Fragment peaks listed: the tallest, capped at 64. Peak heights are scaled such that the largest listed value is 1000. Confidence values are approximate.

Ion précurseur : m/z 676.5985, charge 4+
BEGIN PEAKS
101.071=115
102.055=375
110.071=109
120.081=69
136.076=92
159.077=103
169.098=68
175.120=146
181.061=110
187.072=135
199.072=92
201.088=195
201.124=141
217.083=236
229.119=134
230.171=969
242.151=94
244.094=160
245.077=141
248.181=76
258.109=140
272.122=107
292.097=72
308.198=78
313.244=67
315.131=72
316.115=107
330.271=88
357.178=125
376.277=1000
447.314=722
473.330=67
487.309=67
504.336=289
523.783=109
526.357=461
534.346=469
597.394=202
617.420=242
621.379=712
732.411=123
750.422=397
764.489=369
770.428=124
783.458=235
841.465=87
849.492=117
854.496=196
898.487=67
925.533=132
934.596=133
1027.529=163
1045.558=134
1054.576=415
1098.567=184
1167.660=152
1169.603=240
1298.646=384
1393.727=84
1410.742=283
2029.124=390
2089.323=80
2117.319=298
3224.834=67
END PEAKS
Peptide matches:
#1 DEPAK[TMT6plex]AGEAAELQDAEVESSAK[TMT6plex] (secure)
Modified residues: a TMT 6/10/11-plex tag on K5 and a TMT 6/10/11-plex tag on K22; Formula: C108[13C]8H189N27[15N]2O44; Monoisotopic mass: 2702.3652 Da; Mass error: -0.1 ppm; Species: Homo sapiens
Annotation: imm Q 101.071, imm E 102.055, a2 217.083, tag ion 230.171, b2 245.077, int(AGE) 258.109, int(EAA) 272.122, int(QDA) 315.131, int(DAE) 316.115, int(LQD) 357.178, y1 376.277, y2 447.314, int(PAK[TMT6plex]) 526.357, y3 534.346, int(PAK[TMT6plex]A) 597.394, y4 621.379, y5-H2O 732.411, y5 750.422, b5 770.428, int(PAK[TMT6plex]AGE) 783.458, b6 841.465, y6 849.492, b7 898.487, b8 1027.529, b9 1098.567, b10 1169.603, b11 1298.646, b12-H2O 1393.727

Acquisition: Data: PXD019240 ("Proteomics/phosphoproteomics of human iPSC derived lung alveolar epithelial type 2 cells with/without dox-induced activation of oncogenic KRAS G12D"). The biological source of the sample is Homo sapiens. Conditions of this sample: strain: iPSC line with NKX2-1 GFP and SFTPC tdTomato reporters; material: iPSC-derived alveolar epithelial type 2 cells; genotype: doxycycline-inducible KRAS G12D in AAVS1; extract: whole proteome; tmt mix: doxycycline vs vehicle. The digestion used trypsin. The instrument used was Q Exactive HF-X. Note that fragments of known charge are reported as if singly charged.